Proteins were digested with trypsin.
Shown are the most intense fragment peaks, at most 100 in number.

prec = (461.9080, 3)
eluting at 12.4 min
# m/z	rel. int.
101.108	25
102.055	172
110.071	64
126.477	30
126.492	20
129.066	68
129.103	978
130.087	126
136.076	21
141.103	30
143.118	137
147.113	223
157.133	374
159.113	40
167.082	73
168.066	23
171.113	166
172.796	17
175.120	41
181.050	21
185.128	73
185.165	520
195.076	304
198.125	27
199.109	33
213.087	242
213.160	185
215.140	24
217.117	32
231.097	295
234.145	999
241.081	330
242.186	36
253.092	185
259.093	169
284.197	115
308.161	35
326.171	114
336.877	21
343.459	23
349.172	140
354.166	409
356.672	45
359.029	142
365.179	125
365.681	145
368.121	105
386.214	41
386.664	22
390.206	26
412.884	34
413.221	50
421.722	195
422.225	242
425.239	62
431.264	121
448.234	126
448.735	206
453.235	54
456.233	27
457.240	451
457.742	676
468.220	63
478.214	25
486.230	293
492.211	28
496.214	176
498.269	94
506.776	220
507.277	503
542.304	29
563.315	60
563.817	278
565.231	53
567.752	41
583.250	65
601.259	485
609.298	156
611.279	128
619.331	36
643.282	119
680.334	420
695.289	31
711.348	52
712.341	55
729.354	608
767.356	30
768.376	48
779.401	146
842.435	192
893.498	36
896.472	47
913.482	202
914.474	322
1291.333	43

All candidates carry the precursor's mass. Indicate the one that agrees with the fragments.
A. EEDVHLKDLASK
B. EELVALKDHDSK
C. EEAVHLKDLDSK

Best fit: B
b and y ions matched: 4 for A, 14 for B and 5 for C.

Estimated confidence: 99%
Annotated peaks:
ion	m/z
y2	234.15
y1-18	129.10
y6	729.35
internal LV-28	185.17
y5	601.26
y8^2	457.24
b3-18	354.17
internal AL-28	157.13
b2-18	241.08
a2	231.10
y4	486.23
y1	147.11
y9^2	506.78
y8	913.48
y7^2	421.72
y7	842.44
internal LV	213.16
internal DH	253.09
internal KDHD	496.21
a1	102.06
b2	259.09
internal VA	171.11
y3	349.17
internal VA-28	143.12
y1-17	130.09
y8-18^2	448.23
y6^2	365.18
internal LVA	284.20
internal DHD	368.12
internal AL	185.13
y5-18	583.25
imm. H	110.07
y4-18	468.22
y10^2	563.32
b4-18	453.24
y6-18	711.35
internal LK	242.19
y11-17^2	619.33
y2-17	217.12
parent-17^3	456.23
imm. K	101.11